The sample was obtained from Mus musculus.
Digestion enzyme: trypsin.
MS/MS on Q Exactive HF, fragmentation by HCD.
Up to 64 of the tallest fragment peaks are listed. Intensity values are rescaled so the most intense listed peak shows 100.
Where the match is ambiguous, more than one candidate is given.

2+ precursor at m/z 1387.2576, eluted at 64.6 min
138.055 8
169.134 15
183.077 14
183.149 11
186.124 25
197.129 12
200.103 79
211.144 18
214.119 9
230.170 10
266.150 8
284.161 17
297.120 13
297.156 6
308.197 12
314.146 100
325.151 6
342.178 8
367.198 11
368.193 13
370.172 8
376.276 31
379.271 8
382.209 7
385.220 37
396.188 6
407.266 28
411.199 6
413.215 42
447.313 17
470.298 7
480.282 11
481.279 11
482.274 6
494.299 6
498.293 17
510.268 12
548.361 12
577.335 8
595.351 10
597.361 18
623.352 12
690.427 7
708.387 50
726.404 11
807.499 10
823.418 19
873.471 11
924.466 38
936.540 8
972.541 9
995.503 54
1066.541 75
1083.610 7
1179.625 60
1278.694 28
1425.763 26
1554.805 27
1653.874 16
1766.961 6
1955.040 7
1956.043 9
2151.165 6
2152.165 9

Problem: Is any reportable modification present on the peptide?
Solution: Yes - carbamidomethylation on C21 and a TMT 6/10/11-plex tag on K24.

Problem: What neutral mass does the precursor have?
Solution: Using (m/z − 1.00728) × 2, the mass is 2772.501 Da.

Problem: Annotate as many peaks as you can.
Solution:
- int VP-CO, 169.134
- b2-NH3, 183.077
- int PL-CO, 183.149
- int NV-CO, 186.124
- int VP, 197.129
- b2, 200.103
- int PL, 211.144
- int NV, 214.119
- whole tag, 230.170
- int PVS-H2O, 266.150
- int PVS, 284.161
- b3-NH3, 297.120
- int PLP, 308.197
- b3, 314.146
- int QNV, 342.178
- y1, 376.276
- a4, 385.220
- b4-NH3, 396.188
- int VPLP, 407.266
- b4, 413.215
- y2, 447.313
- a5, 482.274
- int PLPVS, 494.299
- int PVSTL, 498.293
- b5, 510.268
- y3, 548.361
- int PVSTLV, 597.361
- b6, 623.352
- y4, 708.387
- y5, 823.418
- y6, 924.466
- y7, 995.503
- y8, 1066.541
- y9, 1179.625
- y10, 1278.694
- y11, 1425.763
- y12, 1554.805
- y13, 1653.874
- y14, 1766.961
- y16, 1955.040
- y16 M+1, 1956.043
- y18, 2151.165
- y18 M+1, 2152.165

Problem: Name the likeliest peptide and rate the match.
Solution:
1. AQNVPLPVSTLVEFVIAATDC[Carbamidomethyl]TAK[TMT6plex] | firm

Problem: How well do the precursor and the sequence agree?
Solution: From the calculated m/z, 1387.2540, an error of +2.6 ppm follows.

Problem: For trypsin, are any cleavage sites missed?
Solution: Missed sites: 0.

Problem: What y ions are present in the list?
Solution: y1, y2, y3, y4, y5, y6, y7, y8, y9, y10, y11, y12, y13, y14, y16 and y18.